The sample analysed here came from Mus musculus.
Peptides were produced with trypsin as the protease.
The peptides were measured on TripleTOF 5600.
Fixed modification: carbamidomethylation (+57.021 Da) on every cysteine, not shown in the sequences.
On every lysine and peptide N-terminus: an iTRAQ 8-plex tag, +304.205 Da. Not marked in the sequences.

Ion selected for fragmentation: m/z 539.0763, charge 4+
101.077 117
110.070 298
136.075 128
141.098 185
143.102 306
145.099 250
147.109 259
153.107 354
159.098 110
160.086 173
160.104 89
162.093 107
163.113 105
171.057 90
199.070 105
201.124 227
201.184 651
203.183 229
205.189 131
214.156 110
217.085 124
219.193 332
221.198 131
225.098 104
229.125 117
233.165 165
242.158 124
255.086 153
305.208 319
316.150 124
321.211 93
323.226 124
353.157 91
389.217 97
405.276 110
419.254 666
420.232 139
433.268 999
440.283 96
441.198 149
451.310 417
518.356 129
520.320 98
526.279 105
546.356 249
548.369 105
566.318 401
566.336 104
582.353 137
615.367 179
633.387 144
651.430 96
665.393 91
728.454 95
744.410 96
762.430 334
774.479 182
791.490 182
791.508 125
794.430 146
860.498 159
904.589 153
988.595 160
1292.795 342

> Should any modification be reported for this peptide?
No, none.

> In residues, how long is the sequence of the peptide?
The peptide has 13 residues.

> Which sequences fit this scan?
QLSEVFIQLPSRK - 0.99

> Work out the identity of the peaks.
451.31 = y1, 791.51 = y4, 904.59 = y5, 1292.80 = y8, 433.27 = b1, 546.36 = b2, 633.39 = b3, 762.43 = b4, 774.48 = y4-NH3, 615.37 = b3-H2O, 744.41 = b4-H2O, 405.28 = a1, 518.36 = a2, 316.15 = internal SEV, 389.22 = internal FIQ